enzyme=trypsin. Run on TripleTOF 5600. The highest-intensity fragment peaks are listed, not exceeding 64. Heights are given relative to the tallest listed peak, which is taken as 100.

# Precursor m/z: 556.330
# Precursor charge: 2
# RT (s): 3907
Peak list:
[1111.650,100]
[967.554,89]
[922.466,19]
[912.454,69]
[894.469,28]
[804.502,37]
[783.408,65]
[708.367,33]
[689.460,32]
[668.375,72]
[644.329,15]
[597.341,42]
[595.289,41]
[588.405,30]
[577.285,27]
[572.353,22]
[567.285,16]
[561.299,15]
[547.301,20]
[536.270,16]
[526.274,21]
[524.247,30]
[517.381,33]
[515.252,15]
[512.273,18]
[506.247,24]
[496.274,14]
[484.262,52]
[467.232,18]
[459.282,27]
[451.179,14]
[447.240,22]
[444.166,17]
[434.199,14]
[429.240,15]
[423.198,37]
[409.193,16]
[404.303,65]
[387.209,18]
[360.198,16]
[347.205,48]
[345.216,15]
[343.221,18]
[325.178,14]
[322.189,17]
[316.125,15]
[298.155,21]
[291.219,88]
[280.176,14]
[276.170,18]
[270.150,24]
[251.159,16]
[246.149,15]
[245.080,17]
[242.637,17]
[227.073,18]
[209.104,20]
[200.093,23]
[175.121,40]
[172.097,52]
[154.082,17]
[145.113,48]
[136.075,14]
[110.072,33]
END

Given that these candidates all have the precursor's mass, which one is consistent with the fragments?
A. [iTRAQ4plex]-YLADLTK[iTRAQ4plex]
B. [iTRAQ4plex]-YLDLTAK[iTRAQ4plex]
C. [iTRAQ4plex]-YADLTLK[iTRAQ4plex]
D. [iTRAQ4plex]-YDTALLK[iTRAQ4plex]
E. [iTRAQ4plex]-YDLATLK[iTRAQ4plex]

D; [iTRAQ4plex]-YDTALLK[iTRAQ4plex].

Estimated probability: 0.99
Labelled peaks: y1 at 291.22, y2 at 404.30, y3 at 517.38, y5 at 689.46, y6 at 804.50, b2 at 423.20, b3 at 524.25, b4 at 595.29, b5 at 708.37, b3-H2O at 506.25, b4-H2O at 577.29, a1 at 280.18, a4 at 567.29, imm. Y at 136.08